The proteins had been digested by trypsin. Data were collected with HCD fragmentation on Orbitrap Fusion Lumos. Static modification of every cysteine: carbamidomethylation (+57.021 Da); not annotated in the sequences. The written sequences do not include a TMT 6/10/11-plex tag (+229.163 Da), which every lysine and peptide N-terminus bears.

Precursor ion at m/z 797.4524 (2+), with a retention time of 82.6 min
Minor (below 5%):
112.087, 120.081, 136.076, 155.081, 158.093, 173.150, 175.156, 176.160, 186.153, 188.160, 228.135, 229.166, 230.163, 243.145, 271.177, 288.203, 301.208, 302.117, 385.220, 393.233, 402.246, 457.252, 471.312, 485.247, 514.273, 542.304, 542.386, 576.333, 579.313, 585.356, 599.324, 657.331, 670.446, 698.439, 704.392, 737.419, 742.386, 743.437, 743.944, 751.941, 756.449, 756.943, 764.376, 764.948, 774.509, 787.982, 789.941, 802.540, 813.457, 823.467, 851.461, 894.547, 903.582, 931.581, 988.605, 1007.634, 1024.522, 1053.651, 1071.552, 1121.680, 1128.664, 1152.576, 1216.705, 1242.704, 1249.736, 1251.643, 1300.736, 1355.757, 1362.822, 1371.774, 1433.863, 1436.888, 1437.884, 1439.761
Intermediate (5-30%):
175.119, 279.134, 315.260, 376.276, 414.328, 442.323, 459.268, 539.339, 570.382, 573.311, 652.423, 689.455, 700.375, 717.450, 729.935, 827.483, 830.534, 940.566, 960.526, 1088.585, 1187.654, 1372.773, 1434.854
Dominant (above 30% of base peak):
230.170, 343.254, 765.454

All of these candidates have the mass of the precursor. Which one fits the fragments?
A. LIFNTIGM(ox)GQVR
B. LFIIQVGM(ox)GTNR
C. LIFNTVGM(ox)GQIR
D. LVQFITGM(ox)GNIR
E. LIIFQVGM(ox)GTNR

Answer D: LVQFITGM(ox)GNIR. Tally of matched b and y ions: 8 for A, 3 for B, 5 for C, 15 for D and 3 for E.

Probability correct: 99%
Peak labels:
- 112.087: imm. R-NH3
- 120.081: imm. F
- 158.093: y1-NH3
- 175.119: y1
- 230.170: tag ion
- 271.177: y2-NH3
- 288.203: y2
- 315.260: a1
- 343.254: b1
- 385.220: y3-NH3
- 402.246: y3
- 414.328: a2
- 442.323: b2
- 459.268: y4
- 542.304: y5-CH4SO
- 542.386: a3
- 570.382: b3
- 599.324: y6-CH4SO
- 689.455: a4
- 700.375: y7-CH4SO
- 717.450: b4
- 764.376: y7
- 765.454: p-CH4SO++
- 802.540: a5
- 813.457: y8-CH4SO
- 830.534: b5
- 903.582: a6
- 931.581: b6
- 960.526: y9-CH4SO
- 988.605: b7
- 1024.522: y9
- 1088.585: y10-CH4SO
- 1128.664: b9-CH4SO
- 1152.576: y10
- 1187.654: y11-CH4SO
- 1242.704: b10-CH4SO
- 1251.643: y11